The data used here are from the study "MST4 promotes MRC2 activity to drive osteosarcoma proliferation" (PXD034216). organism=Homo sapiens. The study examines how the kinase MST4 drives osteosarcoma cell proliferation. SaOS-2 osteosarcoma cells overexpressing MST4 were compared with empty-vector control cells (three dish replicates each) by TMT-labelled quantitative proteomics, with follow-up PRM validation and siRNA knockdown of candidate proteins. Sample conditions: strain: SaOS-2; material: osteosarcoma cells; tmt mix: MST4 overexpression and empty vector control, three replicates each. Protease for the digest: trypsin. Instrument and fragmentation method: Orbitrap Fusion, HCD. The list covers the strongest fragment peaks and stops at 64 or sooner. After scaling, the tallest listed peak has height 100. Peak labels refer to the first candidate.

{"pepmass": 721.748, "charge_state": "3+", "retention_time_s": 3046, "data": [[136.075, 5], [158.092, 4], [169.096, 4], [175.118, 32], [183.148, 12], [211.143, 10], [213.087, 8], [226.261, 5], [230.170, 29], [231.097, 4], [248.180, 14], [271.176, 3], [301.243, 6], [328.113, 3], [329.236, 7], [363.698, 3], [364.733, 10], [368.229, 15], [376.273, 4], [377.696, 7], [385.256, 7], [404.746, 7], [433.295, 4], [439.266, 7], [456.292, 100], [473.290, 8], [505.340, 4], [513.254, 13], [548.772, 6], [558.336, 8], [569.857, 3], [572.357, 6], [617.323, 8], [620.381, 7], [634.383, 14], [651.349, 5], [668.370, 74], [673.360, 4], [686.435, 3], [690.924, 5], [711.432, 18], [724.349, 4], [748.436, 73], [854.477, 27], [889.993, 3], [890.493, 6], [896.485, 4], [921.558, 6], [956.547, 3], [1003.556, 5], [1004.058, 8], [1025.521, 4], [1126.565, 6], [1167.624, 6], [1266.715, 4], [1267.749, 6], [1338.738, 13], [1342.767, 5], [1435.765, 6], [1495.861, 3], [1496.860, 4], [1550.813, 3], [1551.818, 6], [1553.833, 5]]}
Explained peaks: 175.118 -> y1 +R | 385.256 -> y3 +PI | 456.292 -> y4 +A | 668.370 -> y6 +PD | 896.485 -> y8 +LD | 1025.521 -> y9 +E | 1126.565 -> y10 +T | 1338.738 -> y12 +LV | 1435.765 -> y13 +P | 329.236 -> b1 +[TMT6plex]-V | 473.290 -> b3 +GS | 572.357 -> b4 +V | 364.733 -> b5²⁺ +R | 569.857 -> b9²⁺ | 1267.749 -> b10 +E | 634.383 -> b10²⁺ | 690.924 -> b11²⁺ +L | 1495.861 -> b12 +D | 748.436 -> b12²⁺ | 854.477 -> b14²⁺ +PD | 889.993 -> b15²⁺ +A | 158.092 -> y1-NH3 | 271.176 -> y2-NH3 | 368.229 -> y3-NH3 | 439.266 -> y4-NH3 | 651.349 -> y6-NH3 | 711.432 -> b5-NH3 | 404.746 -> b6-NH3²⁺ | 921.558 -> b7-NH3 | 301.243 -> a1 | 169.096 -> internal-AP | 183.148 -> internal-PL-CO | 211.143 -> internal-PL | 213.087 -> internal-DP | 231.097 -> internal-TE | 328.113 -> internal-DPD | 230.170 -> cleaved tag | 890.493 -> b15²⁺+i | 1496.860 -> b12+i
Assignment: [TMT6plex]-VGSVRPLVTELDPDAPIR
Reliability: 99%
Calculated mass: 2162.2262 Da
Cleavages seen: 13 of 17
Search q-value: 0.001
Protein: Nuclear pore complex protein Nup107 (NUP107, P57740)
Neutral mass: 2162.222 Da
Termini: one end was not made by the enzyme
Residues whose order the peaks leave open: G2-S3, L7-V8, P13-D14, P16-I17